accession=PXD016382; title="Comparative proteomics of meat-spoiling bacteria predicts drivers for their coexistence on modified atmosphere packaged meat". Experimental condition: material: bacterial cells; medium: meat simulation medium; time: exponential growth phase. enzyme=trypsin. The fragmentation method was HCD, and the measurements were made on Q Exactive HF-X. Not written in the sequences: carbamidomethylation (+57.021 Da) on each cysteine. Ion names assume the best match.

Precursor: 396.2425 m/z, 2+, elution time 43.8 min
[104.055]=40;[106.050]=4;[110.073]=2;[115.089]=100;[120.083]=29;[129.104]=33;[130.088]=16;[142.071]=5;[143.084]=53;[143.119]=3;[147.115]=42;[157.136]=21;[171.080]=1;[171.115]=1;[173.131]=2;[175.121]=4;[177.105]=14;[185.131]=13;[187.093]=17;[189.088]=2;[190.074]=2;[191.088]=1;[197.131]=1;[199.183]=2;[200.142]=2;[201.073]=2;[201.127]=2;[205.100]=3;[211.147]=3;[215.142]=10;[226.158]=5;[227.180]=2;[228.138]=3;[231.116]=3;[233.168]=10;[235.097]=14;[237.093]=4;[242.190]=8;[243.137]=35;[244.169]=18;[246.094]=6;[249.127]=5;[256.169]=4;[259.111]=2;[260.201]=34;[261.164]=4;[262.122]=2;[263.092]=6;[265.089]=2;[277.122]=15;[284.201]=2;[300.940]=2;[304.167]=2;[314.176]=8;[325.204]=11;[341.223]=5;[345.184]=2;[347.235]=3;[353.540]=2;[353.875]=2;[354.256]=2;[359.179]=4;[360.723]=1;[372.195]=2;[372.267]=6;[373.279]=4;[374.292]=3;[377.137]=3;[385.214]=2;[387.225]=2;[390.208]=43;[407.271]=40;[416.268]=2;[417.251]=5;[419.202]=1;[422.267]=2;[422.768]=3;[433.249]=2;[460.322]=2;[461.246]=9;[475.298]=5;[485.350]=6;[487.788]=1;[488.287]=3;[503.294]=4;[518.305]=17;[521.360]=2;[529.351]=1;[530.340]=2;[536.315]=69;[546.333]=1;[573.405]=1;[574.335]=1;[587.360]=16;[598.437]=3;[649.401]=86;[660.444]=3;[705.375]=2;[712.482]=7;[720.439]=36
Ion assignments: 115.089 [a2], 120.083 [imm. F], 129.104 [y1-H2O], 130.088 [y1-NH3], 143.084 [b2], 147.115 [y1], 157.136 [internal AI-CO], 185.131 [internal AI], 215.142 [internal IE-CO], 233.168 [internal FI-CO], 242.190 [y2-H2O], 243.137 [internal IE], 249.127 [internal EF-CO], 256.169 [b3], 259.111 [internal EF-H2O], 260.201 [y2], 261.164 [internal FI], 277.122 [internal EF], 314.176 [internal AIE], 325.204 [y5 2+], 360.723 [y6 2+], 372.195 [internal IEF-H2O], 385.214 [b4], 390.208 [internal IEF], 407.271 [y3], 461.246 [internal AIEF], 503.294 [internal IEFI], 518.305 [y4-H2O], 536.315 [y4], 649.401 [y5], 720.439 [y6]
Likeliest peptide: AAIEFIK [99%]
Mods: none; Theoretical neutral mass: 790.4589 Da; Precursor error: +14.6 ppm; Share of listed intensity explained: 72%; Cleavages seen: 6 of 6; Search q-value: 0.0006; From protein: Glucose-6-phosphate isomerase (pgi, A0A1D2LA04); Location: 90-96; Order not fixed by the main ion series: none